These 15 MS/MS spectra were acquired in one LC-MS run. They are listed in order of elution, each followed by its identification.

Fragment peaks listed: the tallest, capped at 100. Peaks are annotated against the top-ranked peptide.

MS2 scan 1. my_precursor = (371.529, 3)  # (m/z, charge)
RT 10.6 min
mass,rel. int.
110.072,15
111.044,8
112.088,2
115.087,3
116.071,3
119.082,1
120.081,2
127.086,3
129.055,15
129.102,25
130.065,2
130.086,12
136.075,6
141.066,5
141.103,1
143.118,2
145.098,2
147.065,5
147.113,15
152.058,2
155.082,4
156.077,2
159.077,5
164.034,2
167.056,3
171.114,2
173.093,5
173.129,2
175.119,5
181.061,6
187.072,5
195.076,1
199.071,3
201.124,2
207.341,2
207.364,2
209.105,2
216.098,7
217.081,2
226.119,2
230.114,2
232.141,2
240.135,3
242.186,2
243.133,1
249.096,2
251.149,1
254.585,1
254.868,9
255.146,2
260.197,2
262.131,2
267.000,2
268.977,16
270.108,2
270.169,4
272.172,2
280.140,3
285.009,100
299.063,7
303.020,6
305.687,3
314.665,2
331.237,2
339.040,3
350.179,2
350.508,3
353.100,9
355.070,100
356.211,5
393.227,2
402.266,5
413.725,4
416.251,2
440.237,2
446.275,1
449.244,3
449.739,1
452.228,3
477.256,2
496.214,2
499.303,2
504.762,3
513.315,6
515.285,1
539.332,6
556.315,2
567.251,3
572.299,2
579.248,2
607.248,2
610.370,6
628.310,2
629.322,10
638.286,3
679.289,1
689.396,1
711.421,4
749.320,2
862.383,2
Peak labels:
147.113,y1
260.197,y2
331.237,y3
539.332,y5
270.169,y5²⁺
610.370,y6
305.687,y6²⁺
711.421,y7
356.211,y7²⁺
413.725,y8²⁺
449.244,y9²⁺
216.098,b2
129.102,y1-H2O
130.086,y1-NH3
242.186,y2-H2O
440.237,y9-H2O²⁺
504.762,y10-NH3²⁺
199.071,b2-NH3
270.108,b3-NH3
110.072,immonium H
Ranking:
1) SQADTAHAALK	0.99
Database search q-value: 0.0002

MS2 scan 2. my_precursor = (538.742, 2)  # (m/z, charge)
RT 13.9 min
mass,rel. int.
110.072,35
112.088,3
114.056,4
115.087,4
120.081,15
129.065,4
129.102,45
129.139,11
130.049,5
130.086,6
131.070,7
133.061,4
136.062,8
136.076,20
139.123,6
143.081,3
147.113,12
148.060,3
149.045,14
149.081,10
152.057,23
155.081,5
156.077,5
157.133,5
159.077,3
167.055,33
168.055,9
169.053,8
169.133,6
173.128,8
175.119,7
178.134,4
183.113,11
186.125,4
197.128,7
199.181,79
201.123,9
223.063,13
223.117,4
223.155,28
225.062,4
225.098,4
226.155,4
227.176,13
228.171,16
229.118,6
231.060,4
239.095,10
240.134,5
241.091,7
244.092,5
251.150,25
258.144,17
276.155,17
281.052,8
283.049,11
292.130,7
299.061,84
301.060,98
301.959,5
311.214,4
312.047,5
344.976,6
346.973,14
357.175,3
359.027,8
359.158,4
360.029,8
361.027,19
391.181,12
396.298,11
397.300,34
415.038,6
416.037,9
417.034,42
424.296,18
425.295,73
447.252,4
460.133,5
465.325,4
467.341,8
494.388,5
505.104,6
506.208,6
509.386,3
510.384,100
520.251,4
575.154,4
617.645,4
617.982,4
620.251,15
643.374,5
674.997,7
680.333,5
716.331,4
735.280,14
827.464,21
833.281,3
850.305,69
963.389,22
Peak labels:
147.113,y1
276.155,y2
391.181,y3
506.208,y4
620.251,y5
735.280,y6
850.305,y7
963.389,y8
227.176,b2
129.102,y1-H2O
130.086,y1-NH3
258.144,y2-H2O
833.281,y7-NH3
199.181,a2
460.133,internal-DDND
Ranking:
1) LLDDNDDEK	0.99
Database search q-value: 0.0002

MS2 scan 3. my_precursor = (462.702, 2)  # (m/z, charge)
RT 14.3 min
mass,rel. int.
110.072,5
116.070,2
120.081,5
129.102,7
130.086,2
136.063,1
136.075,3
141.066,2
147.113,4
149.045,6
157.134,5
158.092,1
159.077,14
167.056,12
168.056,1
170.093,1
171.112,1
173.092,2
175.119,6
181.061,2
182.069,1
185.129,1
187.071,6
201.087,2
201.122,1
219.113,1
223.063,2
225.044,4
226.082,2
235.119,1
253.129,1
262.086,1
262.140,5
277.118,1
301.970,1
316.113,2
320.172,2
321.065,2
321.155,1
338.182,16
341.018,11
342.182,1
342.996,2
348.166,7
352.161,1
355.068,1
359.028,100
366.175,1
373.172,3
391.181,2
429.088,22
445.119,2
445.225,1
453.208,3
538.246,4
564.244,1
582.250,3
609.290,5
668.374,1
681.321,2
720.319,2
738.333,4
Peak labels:
147.113,y1
262.140,y2
391.181,y3
538.246,y4
609.290,y5
738.333,y6
187.071,b2
316.113,b3
129.102,y1-H2O
130.086,y1-NH3
373.172,y3-H2O
720.319,y6-H2O
159.077,a2
120.081,immonium F
Ranking:
1) DAEAFEDK	0.99
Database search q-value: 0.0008

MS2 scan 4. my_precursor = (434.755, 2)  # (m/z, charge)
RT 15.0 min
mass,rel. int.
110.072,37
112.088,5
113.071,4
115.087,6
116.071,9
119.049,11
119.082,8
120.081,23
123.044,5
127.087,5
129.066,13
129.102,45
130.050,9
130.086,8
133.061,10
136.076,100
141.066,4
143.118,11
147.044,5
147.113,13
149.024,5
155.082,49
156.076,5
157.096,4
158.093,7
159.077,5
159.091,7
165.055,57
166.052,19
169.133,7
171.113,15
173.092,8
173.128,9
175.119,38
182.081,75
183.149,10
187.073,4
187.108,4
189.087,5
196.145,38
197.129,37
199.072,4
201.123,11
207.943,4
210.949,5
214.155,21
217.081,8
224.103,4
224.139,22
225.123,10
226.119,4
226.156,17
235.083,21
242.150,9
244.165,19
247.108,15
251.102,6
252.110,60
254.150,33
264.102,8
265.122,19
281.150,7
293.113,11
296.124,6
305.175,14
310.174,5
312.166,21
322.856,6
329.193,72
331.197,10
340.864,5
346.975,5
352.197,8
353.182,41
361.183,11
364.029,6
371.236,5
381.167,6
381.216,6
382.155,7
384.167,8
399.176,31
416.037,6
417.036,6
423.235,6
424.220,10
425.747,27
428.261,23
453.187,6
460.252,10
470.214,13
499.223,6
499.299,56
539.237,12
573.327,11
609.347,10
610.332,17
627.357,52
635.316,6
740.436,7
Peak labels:
175.119,y1
329.193,y3
428.261,y4
499.299,y5
627.357,y6
740.436,y7
242.150,b2
158.093,y1-NH3
312.166,y3-NH3
610.332,y6-NH3
224.139,b2-H2O
225.123,b2-NH3
352.197,b3-H2O
353.182,b3-NH3
423.235,b4-H2O
424.220,b4-NH3
214.155,a2
425.747,p-H2O²⁺
254.150,internal-VPG
112.088,immonium R-NH3
Ranking:
1) QLQAVPGR	0.99
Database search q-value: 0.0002

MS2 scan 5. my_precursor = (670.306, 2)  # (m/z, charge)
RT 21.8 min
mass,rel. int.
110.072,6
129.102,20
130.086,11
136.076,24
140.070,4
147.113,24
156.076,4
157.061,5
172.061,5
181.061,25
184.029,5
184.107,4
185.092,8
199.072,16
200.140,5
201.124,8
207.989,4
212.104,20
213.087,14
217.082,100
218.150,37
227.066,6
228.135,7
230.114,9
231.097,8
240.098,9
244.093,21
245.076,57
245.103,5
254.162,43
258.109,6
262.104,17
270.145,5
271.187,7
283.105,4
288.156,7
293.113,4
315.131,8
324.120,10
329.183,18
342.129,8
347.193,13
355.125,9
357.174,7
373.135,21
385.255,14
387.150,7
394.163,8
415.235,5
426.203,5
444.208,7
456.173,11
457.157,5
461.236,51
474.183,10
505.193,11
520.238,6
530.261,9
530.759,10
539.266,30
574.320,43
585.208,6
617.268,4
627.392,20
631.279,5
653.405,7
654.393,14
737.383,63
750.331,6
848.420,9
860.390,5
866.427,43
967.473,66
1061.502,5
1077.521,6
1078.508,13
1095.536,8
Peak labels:
147.113,y1
218.150,y2
347.193,y3
461.236,y4
574.320,y5
737.383,y6
866.427,y7
967.473,y8
1095.536,y9
245.076,b2
373.135,b3
474.183,b4
129.102,y1-H2O
130.086,y1-NH3
200.140,y2-H2O
201.124,y2-NH3
329.183,y3-H2O
444.208,y4-NH3
848.420,y7-H2O
1077.521,y9-H2O
1078.508,y9-NH3
539.266,y9-H2O²⁺
227.066,b2-H2O
355.125,b3-H2O
456.173,b4-H2O
457.157,b4-NH3
217.082,a2
212.104,internal-QT-H2O
213.087,internal-TE-H2O
228.135,internal-LN
230.114,internal-QT
231.097,internal-TE
240.098,internal-EQ-H2O
244.093,internal-NE
258.109,internal-EQ
293.113,internal-EY
315.131,internal-NEA
357.174,internal-LNE
394.163,internal-TEY
520.238,internal-EYLN
136.076,immonium Y
Ranking:
1) DEQTEYLNEAK	0.99
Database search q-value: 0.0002

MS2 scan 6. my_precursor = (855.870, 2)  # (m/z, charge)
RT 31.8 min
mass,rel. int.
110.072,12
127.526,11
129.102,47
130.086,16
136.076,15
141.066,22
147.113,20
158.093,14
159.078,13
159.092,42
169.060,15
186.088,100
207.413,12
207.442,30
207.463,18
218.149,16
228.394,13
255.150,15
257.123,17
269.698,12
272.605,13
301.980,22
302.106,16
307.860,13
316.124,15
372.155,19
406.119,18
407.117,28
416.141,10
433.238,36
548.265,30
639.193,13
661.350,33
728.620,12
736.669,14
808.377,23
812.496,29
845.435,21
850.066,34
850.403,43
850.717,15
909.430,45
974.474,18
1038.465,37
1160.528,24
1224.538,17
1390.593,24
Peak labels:
147.113,y1
218.149,y2
433.238,y4
548.265,y5
661.350,y6
808.377,y7
909.430,y8
1038.465,y9
1224.538,y10
186.088,b2
257.123,b3
372.155,b4
129.102,y1-H2O
130.086,y1-NH3
845.435,y8-CH4SO
974.474,y9-CH4SO
169.060,b2-NH3
158.093,a2
416.141,internal-NADD
159.092,immonium W
Ranking:
1) ANADDWETM[+15.9949]IDTNAK	0.99
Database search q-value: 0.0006

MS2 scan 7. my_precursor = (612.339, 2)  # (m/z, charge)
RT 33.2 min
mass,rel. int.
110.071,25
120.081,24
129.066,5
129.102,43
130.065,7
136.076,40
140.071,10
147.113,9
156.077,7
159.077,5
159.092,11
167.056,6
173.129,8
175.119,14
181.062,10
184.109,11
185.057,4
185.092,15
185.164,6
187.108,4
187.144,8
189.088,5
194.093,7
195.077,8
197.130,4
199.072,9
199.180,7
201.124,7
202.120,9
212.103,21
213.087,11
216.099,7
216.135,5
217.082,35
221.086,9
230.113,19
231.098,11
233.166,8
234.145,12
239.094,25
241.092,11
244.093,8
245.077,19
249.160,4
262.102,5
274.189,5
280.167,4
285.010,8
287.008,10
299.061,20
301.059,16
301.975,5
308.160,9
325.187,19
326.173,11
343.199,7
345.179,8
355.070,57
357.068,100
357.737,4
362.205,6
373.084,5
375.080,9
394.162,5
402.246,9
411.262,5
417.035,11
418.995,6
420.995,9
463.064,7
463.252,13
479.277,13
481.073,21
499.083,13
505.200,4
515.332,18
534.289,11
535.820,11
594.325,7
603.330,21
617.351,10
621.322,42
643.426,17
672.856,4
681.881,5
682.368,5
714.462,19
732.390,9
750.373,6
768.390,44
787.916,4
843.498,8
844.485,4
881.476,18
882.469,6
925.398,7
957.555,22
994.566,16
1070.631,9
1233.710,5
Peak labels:
147.113,y1
234.145,y2
362.205,y3
463.252,y4
534.289,y5
621.322,y6
768.390,y7
881.476,y8
994.566,y9
230.113,b2
343.199,b3
129.102,y1-H2O
216.135,y2-H2O
345.179,y3-NH3
750.373,y7-H2O
212.103,b2-H2O
213.087,b2-NH3
325.187,b3-H2O
326.173,b3-NH3
202.120,a2
603.330,p-H2O²⁺
120.081,immonium F
Ranking:
1) QTLLFSATQSK	0.99
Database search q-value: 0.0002

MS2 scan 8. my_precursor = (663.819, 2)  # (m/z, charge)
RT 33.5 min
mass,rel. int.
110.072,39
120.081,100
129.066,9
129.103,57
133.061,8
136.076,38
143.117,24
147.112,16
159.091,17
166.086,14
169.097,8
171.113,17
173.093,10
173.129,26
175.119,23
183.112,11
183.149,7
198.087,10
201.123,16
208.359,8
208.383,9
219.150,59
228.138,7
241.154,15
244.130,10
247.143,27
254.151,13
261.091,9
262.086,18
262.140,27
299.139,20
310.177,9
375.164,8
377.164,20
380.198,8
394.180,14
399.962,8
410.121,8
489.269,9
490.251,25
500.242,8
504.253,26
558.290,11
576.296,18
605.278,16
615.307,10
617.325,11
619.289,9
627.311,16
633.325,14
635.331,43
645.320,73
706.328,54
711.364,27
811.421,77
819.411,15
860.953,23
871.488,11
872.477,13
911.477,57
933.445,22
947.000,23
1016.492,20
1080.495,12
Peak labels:
147.112,y1
262.140,y2
377.164,y3
490.251,y4
605.278,y5
706.328,y6
819.411,y7
933.445,y8
1080.495,y9
247.143,b2
394.180,b3
129.103,y1-H2O
244.130,y2-H2O
1016.492,y9-CH4SO
219.150,a2
120.081,immonium F
Ranking:
1) FVM[+15.9949]NITDIDDK	0.99
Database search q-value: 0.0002

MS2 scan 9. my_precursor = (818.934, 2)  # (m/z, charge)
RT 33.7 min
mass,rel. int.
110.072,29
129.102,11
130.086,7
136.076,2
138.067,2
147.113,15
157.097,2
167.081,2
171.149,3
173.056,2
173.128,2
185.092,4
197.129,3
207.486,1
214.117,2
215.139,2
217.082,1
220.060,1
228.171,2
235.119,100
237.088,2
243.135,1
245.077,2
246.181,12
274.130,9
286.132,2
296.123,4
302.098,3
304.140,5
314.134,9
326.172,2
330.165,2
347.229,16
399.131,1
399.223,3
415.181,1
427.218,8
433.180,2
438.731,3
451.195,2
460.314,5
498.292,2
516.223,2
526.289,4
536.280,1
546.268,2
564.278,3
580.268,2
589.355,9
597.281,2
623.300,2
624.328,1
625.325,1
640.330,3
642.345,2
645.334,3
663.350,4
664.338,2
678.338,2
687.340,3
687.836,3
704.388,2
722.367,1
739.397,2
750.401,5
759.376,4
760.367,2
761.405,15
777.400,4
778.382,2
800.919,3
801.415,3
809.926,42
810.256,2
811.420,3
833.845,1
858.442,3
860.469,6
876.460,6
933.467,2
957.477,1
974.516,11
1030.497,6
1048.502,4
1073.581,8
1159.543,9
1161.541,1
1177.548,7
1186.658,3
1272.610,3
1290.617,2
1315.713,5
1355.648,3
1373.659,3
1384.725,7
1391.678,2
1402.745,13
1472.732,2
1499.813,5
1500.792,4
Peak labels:
147.113,y1
246.181,y2
347.229,y3
460.314,y4
589.355,y5
704.388,y6
761.405,y7
860.469,y8
974.516,y9
1073.581,y10
1186.658,y11
1315.713,y12
1402.745,y13
1499.813,y14
750.401,y14²⁺
235.119,b2
451.195,b4
564.278,b5
663.350,b6
876.460,b8
438.731,b8²⁺
1048.502,b10
1177.548,b11
1290.617,b12
1391.678,b13
129.102,y1-H2O
130.086,y1-NH3
228.171,y2-H2O
957.477,y9-NH3
1384.725,y13-H2O
304.140,b3-H2O
433.180,b4-H2O
546.268,b5-H2O
645.334,b6-H2O
759.376,b7-H2O
760.367,b7-NH3
858.442,b8-H2O
1030.497,b10-H2O
1159.543,b11-H2O
580.268,b11-H2O²⁺
1272.610,b12-H2O
1373.659,b13-H2O
687.340,b13-H2O²⁺
687.836,b13-NH3²⁺
1472.732,b14-H2O
536.280,a5
809.926,p-H2O²⁺
157.097,internal-VG
167.081,internal-PS-H2O
173.056,internal-GD
185.092,internal-PS
197.129,internal-IT-H2O
214.117,internal-VN
215.139,internal-IT
217.082,internal-SE
243.135,internal-EI
245.077,internal-DE
296.123,internal-PSE-H2O
302.098,internal-GDE
314.134,internal-PSE
330.165,internal-SEI
415.181,internal-GDEI
427.218,internal-PSEI
526.289,internal-PSEIV
640.330,internal-PSEIVN
110.072,immonium H
Ranking:
1) HPSEIVNVGDEITVK	0.99
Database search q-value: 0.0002

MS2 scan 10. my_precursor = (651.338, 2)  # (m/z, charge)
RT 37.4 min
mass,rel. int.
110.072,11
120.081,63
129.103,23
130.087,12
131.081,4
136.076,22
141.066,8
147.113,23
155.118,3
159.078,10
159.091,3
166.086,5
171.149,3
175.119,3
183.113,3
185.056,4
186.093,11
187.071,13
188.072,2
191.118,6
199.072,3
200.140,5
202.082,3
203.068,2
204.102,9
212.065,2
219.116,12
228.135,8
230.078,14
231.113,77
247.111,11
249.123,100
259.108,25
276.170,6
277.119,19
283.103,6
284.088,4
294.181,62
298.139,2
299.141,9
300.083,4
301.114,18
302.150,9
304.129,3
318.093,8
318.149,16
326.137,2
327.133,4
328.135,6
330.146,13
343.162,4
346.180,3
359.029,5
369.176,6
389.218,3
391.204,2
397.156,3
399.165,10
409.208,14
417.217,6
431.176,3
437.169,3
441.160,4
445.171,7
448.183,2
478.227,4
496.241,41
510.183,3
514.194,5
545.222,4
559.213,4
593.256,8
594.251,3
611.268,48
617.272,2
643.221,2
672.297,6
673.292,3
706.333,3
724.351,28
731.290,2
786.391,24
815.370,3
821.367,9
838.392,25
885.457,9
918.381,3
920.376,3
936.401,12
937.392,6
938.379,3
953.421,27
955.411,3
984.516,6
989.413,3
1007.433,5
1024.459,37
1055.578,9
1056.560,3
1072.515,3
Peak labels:
175.119,y1
786.391,y7
885.457,y8
984.516,y9
247.111,b2
318.149,b3
417.217,b4
183.113,b2-CH4SO
219.116,a2
389.218,a4
159.091,immonium W
Ranking:
1) M[+15.9949]VAVVPSPSWGR	0.90
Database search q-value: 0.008
Likely also present: EFADNLDSDFK, charge 2, m/z 650.79; its peaks: y1 147.113, b2 277.119, y2 294.181, y3 409.208, y4 496.241, y5 611.268, y6 724.351, y7 838.392, y8 953.421, y9 1024.459

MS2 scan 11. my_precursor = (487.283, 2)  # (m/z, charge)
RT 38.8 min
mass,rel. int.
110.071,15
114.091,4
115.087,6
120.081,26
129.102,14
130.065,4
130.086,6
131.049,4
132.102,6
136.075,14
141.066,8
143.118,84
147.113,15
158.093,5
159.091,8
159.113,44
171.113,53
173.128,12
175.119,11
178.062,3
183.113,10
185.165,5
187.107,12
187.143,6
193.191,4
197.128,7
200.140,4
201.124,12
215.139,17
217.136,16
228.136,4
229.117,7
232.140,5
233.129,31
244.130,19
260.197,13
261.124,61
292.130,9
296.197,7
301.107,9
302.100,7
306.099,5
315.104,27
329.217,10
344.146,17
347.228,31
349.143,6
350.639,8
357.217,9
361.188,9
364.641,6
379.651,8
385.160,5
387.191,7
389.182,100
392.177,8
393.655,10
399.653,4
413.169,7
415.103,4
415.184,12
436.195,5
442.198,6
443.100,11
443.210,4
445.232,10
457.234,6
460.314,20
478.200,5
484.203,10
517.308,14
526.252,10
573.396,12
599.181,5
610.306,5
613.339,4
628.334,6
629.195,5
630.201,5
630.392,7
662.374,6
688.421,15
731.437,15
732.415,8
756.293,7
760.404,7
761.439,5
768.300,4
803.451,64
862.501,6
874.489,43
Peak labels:
147.113,y1
260.197,y2
347.228,y3
460.314,y4
573.396,y5
688.421,y6
803.451,y7
874.489,y8
171.113,b2
129.102,y1-H2O
130.086,y1-NH3
329.217,y3-H2O
143.118,a2
302.100,internal-ADD
344.146,internal-DDI
415.184,internal-ADDI
Ranking:
1) VADDILSLK	0.99
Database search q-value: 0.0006

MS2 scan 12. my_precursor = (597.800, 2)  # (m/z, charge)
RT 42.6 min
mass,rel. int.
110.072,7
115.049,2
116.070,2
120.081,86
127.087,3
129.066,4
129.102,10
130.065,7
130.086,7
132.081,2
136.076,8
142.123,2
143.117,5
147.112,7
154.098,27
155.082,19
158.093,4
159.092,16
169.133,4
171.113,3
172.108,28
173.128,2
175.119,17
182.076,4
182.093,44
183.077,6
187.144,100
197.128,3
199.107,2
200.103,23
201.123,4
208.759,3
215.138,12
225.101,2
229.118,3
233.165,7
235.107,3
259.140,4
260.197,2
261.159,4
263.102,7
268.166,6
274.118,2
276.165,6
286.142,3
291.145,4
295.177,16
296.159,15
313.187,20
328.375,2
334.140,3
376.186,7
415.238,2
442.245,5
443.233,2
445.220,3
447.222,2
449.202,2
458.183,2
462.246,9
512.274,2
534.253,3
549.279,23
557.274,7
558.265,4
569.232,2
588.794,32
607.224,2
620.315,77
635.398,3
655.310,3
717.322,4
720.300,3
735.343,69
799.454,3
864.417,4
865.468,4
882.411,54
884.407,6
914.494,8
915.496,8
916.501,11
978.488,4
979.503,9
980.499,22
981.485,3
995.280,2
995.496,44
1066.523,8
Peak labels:
175.119,y1
276.165,y2
462.246,y3
549.279,y4
620.315,y5
735.343,y6
882.411,y7
995.496,y8
1066.523,y9
200.103,b2
313.187,b3
158.093,y1-NH3
259.140,y2-NH3
445.220,y3-NH3
182.093,b2-H2O
183.077,b2-NH3
295.177,b3-H2O
296.159,b3-NH3
442.245,b4-H2O
443.233,b4-NH3
557.274,b5-H2O
172.108,a2
588.794,p-H2O²⁺
233.165,internal-LF-CO
235.107,internal-FD-CO
261.159,internal-LF
263.102,internal-FD
274.118,internal-SW
334.140,internal-FDA
376.186,internal-LFD
447.222,internal-ALFD
120.081,immonium F
159.092,immonium W
Ranking:
1) QALFDASWTR	0.99
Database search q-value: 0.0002

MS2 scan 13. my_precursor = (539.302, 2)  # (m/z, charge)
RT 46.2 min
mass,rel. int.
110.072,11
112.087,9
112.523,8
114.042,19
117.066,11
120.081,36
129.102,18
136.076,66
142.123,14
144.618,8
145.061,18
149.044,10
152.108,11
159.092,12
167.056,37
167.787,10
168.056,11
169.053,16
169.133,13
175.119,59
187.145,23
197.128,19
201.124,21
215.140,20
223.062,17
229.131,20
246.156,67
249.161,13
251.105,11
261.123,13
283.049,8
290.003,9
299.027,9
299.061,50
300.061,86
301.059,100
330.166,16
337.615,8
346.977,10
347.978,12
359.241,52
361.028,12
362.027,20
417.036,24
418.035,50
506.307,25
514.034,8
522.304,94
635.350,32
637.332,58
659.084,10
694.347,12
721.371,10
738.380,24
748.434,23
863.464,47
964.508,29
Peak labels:
175.119,y1
246.156,y2
359.241,y3
506.307,y4
635.350,y5
748.434,y6
863.464,y7
964.508,y8
215.140,b2
330.166,b3
229.131,y2-NH3
197.128,b2-H2O
187.145,a2
112.087,immonium R-NH3
120.081,immonium F
Ranking:
1) LTDLEFLAR	0.99
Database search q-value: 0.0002

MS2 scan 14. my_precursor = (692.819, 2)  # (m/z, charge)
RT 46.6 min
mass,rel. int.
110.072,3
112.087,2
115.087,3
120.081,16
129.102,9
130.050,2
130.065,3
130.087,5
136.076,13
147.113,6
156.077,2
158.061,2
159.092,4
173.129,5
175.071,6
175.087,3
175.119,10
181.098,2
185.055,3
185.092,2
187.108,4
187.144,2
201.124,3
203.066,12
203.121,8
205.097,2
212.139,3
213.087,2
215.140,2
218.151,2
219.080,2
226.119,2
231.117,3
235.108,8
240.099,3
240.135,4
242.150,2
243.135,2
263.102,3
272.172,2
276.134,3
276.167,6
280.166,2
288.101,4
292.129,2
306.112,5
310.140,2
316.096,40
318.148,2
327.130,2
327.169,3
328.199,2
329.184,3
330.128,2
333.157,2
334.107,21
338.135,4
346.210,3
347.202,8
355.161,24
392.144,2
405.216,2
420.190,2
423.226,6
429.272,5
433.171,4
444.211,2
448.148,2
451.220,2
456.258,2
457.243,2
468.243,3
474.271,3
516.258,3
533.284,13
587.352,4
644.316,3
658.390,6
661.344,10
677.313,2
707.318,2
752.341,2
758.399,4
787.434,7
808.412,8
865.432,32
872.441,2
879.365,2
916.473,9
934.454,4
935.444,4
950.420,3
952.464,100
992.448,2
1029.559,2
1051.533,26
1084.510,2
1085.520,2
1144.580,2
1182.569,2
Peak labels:
175.119,y1
276.167,y2
347.202,y3
533.284,y4
661.344,y5
808.412,y6
865.432,y7
952.464,y8
1051.533,y9
1182.569,y10
203.066,b2
334.107,b3
433.171,b4
516.258,y4-NH3
644.316,y5-NH3
934.454,y8-H2O
935.444,y8-NH3
185.055,b2-H2O
316.096,b3-H2O
175.071,a2
306.112,a3
187.108,internal-VS
203.121,internal-MV-CO
205.097,internal-GF
219.080,internal-SM
231.117,internal-MV
276.134,internal-FQ
292.129,internal-SGF
318.148,internal-SMV
333.157,internal-GFQ
420.190,internal-SGFQ
112.087,immonium R-NH3
120.081,immonium F
159.092,immonium W
Ranking:
1) DSMVSGFQWATR	0.99
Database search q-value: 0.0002

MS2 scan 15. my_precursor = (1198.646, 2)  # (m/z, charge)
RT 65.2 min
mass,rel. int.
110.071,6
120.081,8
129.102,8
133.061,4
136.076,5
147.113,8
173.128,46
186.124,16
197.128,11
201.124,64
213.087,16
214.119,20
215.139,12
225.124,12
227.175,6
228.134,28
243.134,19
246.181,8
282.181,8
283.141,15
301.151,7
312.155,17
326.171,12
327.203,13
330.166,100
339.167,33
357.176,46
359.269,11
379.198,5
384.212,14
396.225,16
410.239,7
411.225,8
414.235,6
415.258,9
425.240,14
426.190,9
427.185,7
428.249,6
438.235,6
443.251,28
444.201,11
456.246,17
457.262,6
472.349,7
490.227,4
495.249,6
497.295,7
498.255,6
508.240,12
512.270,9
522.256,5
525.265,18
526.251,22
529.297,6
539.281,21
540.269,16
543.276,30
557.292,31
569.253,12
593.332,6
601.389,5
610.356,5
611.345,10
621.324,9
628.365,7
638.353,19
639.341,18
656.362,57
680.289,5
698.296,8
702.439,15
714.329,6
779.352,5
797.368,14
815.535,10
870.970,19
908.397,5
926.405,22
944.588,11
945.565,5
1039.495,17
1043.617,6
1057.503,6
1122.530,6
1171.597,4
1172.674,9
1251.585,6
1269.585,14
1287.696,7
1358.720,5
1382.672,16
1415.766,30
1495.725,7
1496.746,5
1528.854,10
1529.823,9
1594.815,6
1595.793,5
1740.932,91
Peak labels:
147.113,y1
246.181,y2
359.269,y3
472.349,y4
601.389,y5
702.439,y6
815.535,y7
1172.674,y10
1287.696,y11
1358.720,y12
1415.766,y13
1528.854,y14
1740.932,y16
870.970,y16²⁺
201.124,b2
330.166,b3
443.251,b4
557.292,b5
656.362,b6
129.102,y1-H2O
312.155,b3-H2O
425.240,b4-H2O
539.281,b5-H2O
540.269,b5-NH3
638.353,b6-H2O
639.341,b6-NH3
173.128,a2
415.258,a4
529.297,a5
628.365,a6
186.124,internal-NV-CO
197.128,internal-VP
213.087,internal-PD
214.119,internal-NV
215.139,internal-IT
225.124,internal-IE-H2O
227.175,internal-IL
228.134,internal-IN
243.134,internal-IE
326.171,internal-PDI
327.203,internal-INV
339.167,internal-EIN-H2O
357.176,internal-EIN
456.246,internal-EINV
569.253,internal-PDIGAD
Ranking:
1) SIEINVPDIGADEVEITEILVK	0.99
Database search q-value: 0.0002

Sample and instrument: Peptides were produced with trypsin as the protease. Spectra were recorded on Q Exactive using HCD fragmentation.